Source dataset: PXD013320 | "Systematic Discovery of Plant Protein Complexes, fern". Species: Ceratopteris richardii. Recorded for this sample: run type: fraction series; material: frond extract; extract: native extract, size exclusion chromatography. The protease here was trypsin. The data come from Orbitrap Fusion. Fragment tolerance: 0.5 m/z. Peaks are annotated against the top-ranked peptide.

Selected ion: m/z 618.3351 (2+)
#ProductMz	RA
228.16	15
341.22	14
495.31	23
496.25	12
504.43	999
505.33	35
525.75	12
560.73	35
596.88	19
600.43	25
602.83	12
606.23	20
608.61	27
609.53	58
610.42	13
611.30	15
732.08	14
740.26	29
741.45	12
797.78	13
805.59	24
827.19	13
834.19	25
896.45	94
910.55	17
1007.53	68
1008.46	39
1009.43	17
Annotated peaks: {"504.43": "y9^2+", "1007.53": "y9", "609.53": "parent-18^2+", "1008.46": "y9 13C", "560.73": "y10^2+", "740.26": "y6", "741.45": "y6 13C"}
Assignment: DIPGLEVEHVK - 0.99
Mods: none | Formula: C55H90N14O18 | Calculated mass: 1234.6558 Da | Explained intensity: 73% | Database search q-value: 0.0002